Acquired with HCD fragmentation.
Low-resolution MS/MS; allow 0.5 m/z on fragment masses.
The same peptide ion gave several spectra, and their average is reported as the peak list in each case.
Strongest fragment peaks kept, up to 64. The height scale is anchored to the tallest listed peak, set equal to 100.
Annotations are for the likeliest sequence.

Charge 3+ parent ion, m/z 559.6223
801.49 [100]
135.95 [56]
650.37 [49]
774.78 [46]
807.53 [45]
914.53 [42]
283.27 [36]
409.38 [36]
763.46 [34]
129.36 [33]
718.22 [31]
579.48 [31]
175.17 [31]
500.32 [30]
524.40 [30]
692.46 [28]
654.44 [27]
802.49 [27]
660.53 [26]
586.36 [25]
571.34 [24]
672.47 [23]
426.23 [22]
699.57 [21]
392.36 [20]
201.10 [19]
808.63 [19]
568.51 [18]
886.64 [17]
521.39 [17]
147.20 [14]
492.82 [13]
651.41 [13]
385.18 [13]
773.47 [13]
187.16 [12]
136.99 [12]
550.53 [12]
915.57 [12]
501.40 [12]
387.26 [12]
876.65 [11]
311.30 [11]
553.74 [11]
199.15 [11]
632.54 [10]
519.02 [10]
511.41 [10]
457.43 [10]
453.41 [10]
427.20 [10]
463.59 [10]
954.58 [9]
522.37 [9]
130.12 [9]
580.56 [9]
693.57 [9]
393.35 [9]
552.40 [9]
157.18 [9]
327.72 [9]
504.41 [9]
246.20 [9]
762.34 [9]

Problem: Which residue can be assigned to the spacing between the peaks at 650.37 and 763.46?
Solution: The two peaks differ by 113.09; this matches leucine or isoleucine (L/I), residue mass 113.08.

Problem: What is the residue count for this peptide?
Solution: The peptide has 14 residues.

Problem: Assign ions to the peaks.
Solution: b2++ 135.95; y1 147.20; y2 246.20; b3 385.18; b7-H2O++ 392.36; b4 500.32; b4 13C 501.40; y4 521.39; b5 571.34; y5 650.37; y5 13C 651.41; b6 672.47; y6 763.46; b7 801.49; b7 13C 802.49; y7 876.65; b8 914.53; b8 13C 915.57

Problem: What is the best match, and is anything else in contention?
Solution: RIDDATELIEQM[Oxidation]VK (very strong, 99%)

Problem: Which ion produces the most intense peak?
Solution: The peak at m/z 801.49 is the ion b7, which here means the first 7 residues (RIDDATE), charge 1+.